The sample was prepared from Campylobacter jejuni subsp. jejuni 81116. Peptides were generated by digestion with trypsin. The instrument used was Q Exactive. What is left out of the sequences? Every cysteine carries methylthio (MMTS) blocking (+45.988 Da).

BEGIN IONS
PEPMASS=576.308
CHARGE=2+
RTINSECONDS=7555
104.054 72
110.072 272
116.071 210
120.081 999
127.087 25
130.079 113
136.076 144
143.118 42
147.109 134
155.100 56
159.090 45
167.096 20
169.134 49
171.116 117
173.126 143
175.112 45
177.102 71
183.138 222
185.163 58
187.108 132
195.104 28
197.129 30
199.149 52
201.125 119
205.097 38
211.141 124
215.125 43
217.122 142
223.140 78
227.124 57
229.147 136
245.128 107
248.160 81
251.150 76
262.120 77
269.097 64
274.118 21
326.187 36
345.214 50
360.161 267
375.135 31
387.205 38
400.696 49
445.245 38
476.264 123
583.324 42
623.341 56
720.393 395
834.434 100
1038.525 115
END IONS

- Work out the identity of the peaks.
  y2 +TK 248.160; y4 +DL 476.264; y5 +F 623.341; y6 +P 720.393; y7 +N 834.434; y9 +GF 1038.525; a2 143.118; imm F 120.081

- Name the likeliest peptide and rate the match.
  LGFNPFDLTK
Confidence: confident